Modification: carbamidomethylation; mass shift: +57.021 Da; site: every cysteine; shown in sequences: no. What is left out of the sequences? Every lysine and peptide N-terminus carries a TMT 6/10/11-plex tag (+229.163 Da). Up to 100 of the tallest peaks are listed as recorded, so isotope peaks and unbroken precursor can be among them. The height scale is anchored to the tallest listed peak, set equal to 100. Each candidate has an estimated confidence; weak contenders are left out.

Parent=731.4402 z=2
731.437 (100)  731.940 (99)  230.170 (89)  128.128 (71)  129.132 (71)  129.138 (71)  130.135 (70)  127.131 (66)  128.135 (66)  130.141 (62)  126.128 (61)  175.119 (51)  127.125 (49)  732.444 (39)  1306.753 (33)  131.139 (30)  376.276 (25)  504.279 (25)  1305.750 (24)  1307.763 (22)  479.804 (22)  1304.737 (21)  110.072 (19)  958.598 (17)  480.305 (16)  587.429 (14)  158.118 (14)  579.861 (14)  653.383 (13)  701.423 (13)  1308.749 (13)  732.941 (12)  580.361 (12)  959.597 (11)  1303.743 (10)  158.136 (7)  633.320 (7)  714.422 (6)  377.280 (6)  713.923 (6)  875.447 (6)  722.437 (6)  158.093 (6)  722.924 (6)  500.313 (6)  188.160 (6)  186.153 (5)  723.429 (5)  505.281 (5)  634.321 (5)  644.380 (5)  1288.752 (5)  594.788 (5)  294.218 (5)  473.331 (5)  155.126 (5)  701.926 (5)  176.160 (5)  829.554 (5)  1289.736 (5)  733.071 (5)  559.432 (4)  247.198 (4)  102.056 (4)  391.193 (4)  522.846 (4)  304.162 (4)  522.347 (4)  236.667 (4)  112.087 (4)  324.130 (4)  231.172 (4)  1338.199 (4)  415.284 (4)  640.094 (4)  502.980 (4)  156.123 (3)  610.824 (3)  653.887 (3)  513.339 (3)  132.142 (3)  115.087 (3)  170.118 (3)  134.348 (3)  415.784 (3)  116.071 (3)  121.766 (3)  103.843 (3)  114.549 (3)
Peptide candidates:
- KIEESIER, probability 90%
PTMs: only the fixed ones | Elemental formula: C58[13C]8H114N14[15N]2O20 | Theoretical neutral mass: 1460.8604 Da | Matched intensity: 77% | Bonds covered: 5 of 7 | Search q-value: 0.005 | Precursor neutral mass: 1460.866 Da
Peak identities:
| m/z | ion |
|---|---|
| 731.437 | precursor++ |
| 731.940 | precursor++ isotope |
| 230.170 | whole tag |
| 128.128 | tag reporter |
| 129.132 | tag reporter |
| 129.138 | tag reporter |
| 130.135 | tag reporter |
| 127.131 | tag reporter |
| 128.135 | tag reporter |
| 130.141 | tag reporter |
| 126.128 | tag reporter |
| 175.119 | y1+ |
| 127.125 | tag reporter |
| 732.444 | precursor++ 2nd isotope |
| 131.139 | tag reporter |
| 504.279 | y4+ |
| 479.804 | b4++ |
| 958.598 | b4+ |
| 480.305 | b4++ isotope |
| 587.429 | b1+ |
| 579.861 | b6++ |
| 732.941 | precursor++ 3rd isotope |
| 580.361 | b6++ isotope |
| 959.597 | b4+ isotope |
| 633.320 | y5+ |
| 875.447 | y7+ |
| 722.437 | precursor-H2O++ |
| 158.093 | y1-NH3+ |
| 722.924 | precursor-NH3++ |
| 723.429 | precursor-NH3++ isotope |
| 505.281 | y4+ isotope |
| 634.321 | y5+ isotope |
| 644.380 | b7++ |
| 829.554 | b3+ |
| 559.432 | a1+ |
| 102.056 | immonium E |
| 304.162 | y2+ |
| 112.087 | immonium R-NH3 |
| 231.172 | whole tag isotope |
| 132.142 | tag reporter isotope |

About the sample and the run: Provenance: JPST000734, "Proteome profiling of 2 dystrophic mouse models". Sample organism: Mus musculus. Conditions of this sample: strain: C57BL/6 background; material: tibialis anterior muscle; health: mixed: healthy and Duchenne muscular dystrophy models; time: 16 weeks of age; multiplexed genotypes: wild type, mdx, mdx52 (3 mice each); fraction: IEF fraction 71. The peptides come from proteins digested with trypsin. Fragmentation by HCD; spectra measured on Q Exactive.